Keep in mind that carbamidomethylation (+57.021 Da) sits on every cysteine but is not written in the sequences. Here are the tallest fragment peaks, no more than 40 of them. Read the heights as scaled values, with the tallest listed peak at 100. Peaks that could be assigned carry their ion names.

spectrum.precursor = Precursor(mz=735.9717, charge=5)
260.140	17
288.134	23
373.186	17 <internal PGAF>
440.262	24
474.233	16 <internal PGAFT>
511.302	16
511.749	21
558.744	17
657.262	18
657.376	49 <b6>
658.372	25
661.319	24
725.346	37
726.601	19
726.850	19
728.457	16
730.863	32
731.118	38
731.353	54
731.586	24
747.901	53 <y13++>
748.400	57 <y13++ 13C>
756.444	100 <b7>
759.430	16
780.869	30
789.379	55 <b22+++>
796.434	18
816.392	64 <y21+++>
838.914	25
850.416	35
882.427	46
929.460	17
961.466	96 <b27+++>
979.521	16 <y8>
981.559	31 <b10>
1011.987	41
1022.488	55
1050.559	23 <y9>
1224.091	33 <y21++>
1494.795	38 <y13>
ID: KVVICGVPGAFTPTCDDNHLPSFIANADKFKEK
Match confidence: 0.90
Modified residues: only the fixed ones; Calculated mass: 3674.8225 Da; Precursor error: -0.1 ppm; Source protein: Peroxyredoxin (PRX5, D8LG20); Organism: Ectocarpus siliculosus; Measured neutral mass: 3674.822 Da; Order not shown by the fragments: K1-G6, P8-A10, F11-T12, P13-L20, P21-S22, F23-I24, N26-A27, D28-K33

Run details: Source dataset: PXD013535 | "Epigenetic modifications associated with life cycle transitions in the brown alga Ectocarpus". Organism of origin: Ectocarpus siliculosus. The sample: strain: Ec32; material: histones from isolated nuclei; extract: acid-extracted histones, SDS-PAGE gel band, protease digest. Enzyme: trypsin. Fragmentation: HCD; instrument: Q Exactive HF-X.